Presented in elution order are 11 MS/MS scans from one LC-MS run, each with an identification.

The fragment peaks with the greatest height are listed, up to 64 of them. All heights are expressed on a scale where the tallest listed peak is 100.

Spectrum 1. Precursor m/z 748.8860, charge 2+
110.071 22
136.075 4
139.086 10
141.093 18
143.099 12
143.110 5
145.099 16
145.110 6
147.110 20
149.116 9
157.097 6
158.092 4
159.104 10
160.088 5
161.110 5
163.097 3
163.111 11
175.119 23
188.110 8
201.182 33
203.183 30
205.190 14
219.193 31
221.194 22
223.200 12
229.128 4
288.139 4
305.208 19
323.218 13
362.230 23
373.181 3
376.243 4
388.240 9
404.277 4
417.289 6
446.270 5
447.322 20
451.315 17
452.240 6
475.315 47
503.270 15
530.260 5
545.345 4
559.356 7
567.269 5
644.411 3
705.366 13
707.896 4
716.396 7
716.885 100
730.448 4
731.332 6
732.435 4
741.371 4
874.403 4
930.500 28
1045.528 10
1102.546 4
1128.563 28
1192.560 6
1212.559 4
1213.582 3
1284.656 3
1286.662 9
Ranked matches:
1. [iTRAQ8plex]-M[Oxidation]DGGQEISLAR [0.90]
Peak labels: 158.092 is y1-NH3; 175.119 is y1; 229.128 is y2-NH3; 446.270 is y4; 559.356 is y5; 567.269 is b2; 716.885 is prec-CH4SO 2+; 930.500 is y9; 1045.528 is y10

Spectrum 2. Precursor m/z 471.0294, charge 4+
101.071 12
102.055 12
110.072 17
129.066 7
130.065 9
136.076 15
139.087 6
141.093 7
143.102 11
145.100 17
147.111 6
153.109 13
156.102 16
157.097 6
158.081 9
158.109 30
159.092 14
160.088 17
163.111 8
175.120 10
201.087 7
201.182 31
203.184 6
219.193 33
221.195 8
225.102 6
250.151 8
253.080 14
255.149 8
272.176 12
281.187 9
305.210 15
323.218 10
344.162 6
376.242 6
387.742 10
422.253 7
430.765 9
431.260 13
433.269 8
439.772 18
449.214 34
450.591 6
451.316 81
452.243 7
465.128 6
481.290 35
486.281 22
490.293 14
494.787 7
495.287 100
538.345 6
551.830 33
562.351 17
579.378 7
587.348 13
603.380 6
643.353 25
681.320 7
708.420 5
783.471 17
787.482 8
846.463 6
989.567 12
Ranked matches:
1. [iTRAQ8plex]-RALESQLAEQK[iTRAQ8plex] [0.99]
Peak labels: 101.071 is imm. Q; 102.055 is imm. E; 305.210 is cleaved tag; 323.218 is b3 2+; 387.742 is b4 2+; 422.253 is b5-H2O 2+; 431.260 is b5 2+; 451.316 is y1; 486.281 is b6-H2O 2+; 495.287 is b6 2+; 551.830 is b7 2+; 562.351 is y2-NH3; 579.378 is y2; 587.348 is b8 2+; 643.353 is b9-NH3 2+; 708.420 is y3; 989.567 is b6

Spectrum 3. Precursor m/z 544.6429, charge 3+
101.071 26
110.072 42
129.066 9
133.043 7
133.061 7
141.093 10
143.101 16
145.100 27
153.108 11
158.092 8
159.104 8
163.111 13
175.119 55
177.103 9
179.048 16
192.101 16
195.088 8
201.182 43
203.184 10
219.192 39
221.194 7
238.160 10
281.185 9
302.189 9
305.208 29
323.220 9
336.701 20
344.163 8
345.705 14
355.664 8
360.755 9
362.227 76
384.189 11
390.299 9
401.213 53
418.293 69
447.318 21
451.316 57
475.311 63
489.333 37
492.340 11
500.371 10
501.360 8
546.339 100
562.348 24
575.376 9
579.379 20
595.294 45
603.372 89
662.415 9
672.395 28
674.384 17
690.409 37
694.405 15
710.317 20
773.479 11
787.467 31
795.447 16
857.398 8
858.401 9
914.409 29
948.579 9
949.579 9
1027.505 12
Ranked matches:
1. [iTRAQ8plex]-LANSFTDQK[iTRAQ8plex] [0.99]
Peak labels: 101.071 is imm. Q; 390.299 is a1; 418.293 is b1; 451.316 is y1; 489.333 is b2; 562.348 is y2-NH3; 575.376 is a3; 579.379 is y2; 603.372 is b3; 662.415 is a4; 672.395 is b4-H2O; 690.409 is b4; 694.405 is y3; 795.447 is y4

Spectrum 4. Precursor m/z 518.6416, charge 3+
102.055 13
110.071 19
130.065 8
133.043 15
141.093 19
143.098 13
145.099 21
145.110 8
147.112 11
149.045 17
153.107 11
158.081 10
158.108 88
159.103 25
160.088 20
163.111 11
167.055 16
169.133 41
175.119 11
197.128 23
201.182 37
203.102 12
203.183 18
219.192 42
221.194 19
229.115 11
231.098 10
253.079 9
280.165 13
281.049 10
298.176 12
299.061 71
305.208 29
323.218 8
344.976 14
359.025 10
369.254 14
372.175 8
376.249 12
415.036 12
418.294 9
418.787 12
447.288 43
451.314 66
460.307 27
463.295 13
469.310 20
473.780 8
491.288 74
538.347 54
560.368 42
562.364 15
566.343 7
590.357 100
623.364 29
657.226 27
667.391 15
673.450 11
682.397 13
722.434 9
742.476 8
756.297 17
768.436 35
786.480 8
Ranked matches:
1. [iTRAQ8plex]-WVPVTESK[iTRAQ8plex] [0.99]
Peak labels: 102.055 is imm. E; 280.165 is int(PVT-H2O); 298.176 is int(PVT); 451.314 is y1; 463.295 is a1; 473.780 is y6-H2O 2+; 491.288 is b1; 538.347 is y2; 562.364 is a2; 590.357 is b2; 667.391 is y3; 768.436 is y4; 786.480 is b4

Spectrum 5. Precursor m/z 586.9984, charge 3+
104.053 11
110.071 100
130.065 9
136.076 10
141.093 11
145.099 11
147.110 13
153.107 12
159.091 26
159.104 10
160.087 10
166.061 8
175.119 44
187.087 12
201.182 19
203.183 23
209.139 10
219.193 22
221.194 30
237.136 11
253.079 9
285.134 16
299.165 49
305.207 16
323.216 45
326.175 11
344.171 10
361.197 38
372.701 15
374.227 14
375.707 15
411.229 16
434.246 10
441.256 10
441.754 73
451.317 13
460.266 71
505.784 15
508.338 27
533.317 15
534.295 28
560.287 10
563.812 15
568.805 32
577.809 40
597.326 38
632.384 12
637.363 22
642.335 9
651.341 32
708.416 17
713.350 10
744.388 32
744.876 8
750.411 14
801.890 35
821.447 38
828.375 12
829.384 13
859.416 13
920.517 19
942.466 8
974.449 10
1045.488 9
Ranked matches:
1. [iTRAQ8plex]-SC[Carbamidomethyl]VVAVMAEGK[iTRAQ8plex] [0.90]
Peak labels: 104.053 is imm. M; 411.229 is y5-H2O 2+; 451.317 is y1; 508.338 is y2; 651.341 is b3; 708.416 is y4; 750.411 is b4; 821.447 is b5; 920.517 is b6

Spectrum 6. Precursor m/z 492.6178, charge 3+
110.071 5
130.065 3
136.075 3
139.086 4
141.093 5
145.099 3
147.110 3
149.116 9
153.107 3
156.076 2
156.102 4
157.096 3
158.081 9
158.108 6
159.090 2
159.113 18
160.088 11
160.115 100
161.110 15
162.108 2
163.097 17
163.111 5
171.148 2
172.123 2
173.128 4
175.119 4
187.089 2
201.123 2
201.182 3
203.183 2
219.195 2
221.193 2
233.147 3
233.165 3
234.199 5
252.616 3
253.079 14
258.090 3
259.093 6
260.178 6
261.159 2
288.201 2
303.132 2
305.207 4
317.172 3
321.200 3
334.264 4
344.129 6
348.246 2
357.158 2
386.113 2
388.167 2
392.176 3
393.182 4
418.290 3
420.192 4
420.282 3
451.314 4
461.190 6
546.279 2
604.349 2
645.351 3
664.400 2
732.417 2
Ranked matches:
1. [iTRAQ8plex]-LADQVVEEIR [0.90]
Peak labels: 175.119 is y1; 288.201 is y2; 418.290 is b1; 546.279 is y4; 604.349 is b3; 645.351 is y5; 732.417 is b4

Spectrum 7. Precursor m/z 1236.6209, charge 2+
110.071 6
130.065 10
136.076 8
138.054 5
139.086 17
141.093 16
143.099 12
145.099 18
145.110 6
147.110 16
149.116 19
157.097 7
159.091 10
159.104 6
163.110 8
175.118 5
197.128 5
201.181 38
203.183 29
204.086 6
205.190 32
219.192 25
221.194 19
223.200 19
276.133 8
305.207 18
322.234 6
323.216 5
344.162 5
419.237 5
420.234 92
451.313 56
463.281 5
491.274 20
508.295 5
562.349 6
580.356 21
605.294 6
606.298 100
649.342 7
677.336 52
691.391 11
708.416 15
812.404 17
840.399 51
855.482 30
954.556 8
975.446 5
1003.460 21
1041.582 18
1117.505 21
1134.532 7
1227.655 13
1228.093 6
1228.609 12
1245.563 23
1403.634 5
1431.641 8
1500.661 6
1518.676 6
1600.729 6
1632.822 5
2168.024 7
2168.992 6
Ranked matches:
1. [iTRAQ8plex]-DADAYYNQWSVFQEK[iTRAQ8plex] [0.99]
Peak labels: 136.076 is imm. Y; 159.091 is imm. W; 276.133 is int(FQ); 420.234 is b1; 451.313 is y1; 463.281 is a2; 491.274 is b2; 562.349 is y2-H2O; 580.356 is y2; 606.298 is b3; 649.342 is a4; 677.336 is b4; 691.391 is y3-NH3; 708.416 is y3; 812.404 is a5; 840.399 is b5; 855.482 is y4; 954.556 is y5; 1003.460 is b6; 1041.582 is y6; 1117.505 is b7; 1227.655 is y7; 1228.093 is prec-NH3 2+; 1245.563 is b8; 1431.641 is b9; 1500.661 is b10-H2O; 1518.676 is b10; 1632.822 is y10

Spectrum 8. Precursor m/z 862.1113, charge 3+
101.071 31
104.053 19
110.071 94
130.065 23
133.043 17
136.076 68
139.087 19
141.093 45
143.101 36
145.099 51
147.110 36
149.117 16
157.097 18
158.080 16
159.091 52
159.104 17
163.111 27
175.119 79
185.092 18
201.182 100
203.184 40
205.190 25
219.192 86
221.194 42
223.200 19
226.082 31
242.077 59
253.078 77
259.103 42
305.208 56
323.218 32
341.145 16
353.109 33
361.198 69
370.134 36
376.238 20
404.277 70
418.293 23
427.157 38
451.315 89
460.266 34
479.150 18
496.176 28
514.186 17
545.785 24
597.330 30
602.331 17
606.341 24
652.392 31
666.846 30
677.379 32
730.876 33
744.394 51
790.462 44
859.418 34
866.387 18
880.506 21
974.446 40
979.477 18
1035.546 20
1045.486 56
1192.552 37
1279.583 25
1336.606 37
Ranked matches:
1. [iTRAQ8plex]-VSDAIMNFQEAGHDISNK[iTRAQ8plex] [0.90]
Peak labels: 101.071 is imm. Q; 104.053 is imm. M; 110.071 is imm. H; 451.315 is y1; 606.341 is b3; 652.392 is y3; 677.379 is b4; 790.462 is b5; 880.506 is y5; 1035.546 is b7

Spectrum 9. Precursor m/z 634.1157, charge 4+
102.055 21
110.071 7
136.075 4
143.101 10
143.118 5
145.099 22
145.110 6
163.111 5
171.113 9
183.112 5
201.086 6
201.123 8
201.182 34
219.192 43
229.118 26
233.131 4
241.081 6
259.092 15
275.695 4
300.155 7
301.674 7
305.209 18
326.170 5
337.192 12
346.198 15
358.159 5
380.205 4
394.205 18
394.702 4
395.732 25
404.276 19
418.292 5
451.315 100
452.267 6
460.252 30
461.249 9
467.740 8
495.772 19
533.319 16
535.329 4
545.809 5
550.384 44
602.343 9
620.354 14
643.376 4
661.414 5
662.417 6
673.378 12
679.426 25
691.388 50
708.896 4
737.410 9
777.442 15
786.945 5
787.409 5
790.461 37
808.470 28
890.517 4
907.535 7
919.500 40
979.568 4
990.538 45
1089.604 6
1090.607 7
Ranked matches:
1. [iTRAQ8plex]-FPIDIAVGMTDDK[iTRAQ8plex]AK[iTRAQ8plex] [0.99]
Peak labels: 305.209 is cleaved tag; 451.315 is y1; 643.376 is y6 2+; 662.417 is b3; 708.896 is y7 2+; 737.410 is y8 2+; 777.442 is b4; 786.945 is y9 2+; 890.517 is b5

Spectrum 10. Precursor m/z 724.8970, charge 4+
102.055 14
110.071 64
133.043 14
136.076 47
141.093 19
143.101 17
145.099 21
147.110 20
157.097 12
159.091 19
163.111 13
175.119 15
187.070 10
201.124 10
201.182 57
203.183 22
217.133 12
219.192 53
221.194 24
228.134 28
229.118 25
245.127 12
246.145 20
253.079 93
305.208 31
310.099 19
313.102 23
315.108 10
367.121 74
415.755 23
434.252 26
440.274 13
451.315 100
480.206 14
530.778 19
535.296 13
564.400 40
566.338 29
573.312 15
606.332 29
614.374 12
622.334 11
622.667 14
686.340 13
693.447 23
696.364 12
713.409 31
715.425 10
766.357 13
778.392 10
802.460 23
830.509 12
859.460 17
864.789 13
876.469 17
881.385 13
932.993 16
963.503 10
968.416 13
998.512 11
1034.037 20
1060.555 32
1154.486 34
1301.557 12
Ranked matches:
1. [iTRAQ8plex]-HEDLK[iTRAQ8plex]DELEFMAHELK[iTRAQ8plex] [0.99]
Peak labels: 102.055 is imm. E; 110.071 is imm. H; 415.755 is y4 2+; 451.315 is y1; 564.400 is y2; 573.312 is b9 3+; 622.334 is b10 3+; 622.667 is b10 3+ M+1; 686.340 is b3; 693.447 is y3; 778.392 is b14 3+; 830.509 is y4; 859.460 is b9 2+; 932.993 is b10 2+; 998.512 is b11 2+; 1034.037 is b12 2+

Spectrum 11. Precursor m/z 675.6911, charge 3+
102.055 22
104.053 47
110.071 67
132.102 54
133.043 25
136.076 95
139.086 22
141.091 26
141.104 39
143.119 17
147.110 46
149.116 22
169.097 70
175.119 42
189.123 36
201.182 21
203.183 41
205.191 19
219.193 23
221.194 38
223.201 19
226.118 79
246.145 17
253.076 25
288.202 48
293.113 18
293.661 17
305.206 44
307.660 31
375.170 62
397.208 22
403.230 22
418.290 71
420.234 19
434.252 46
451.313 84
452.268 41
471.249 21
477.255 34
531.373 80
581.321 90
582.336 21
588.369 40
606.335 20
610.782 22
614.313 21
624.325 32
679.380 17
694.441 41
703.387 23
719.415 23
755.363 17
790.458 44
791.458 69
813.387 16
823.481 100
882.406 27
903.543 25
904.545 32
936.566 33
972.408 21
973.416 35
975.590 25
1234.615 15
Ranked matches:
1. [iTRAQ8plex]-EFPLPAGTYNLDDLR [0.90]
Peak labels: 102.055 is imm. E; 136.076 is imm. Y; 175.119 is y1; 226.118 is int(PAG); 288.202 is y2; 307.660 is y5-NH3 2+; 403.230 is y3; 434.252 is b1; 581.321 is b2; 614.313 is y5-NH3; 791.458 is b4; 1234.615 is y11

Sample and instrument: The sample is from Penaeus vannamei. The sample: material: hepatopancreas; treatment: white spot syndrome virus infection; time: 12 h post infection. Peptides were produced with trypsin as the protease. Spectra from Q Exactive HF.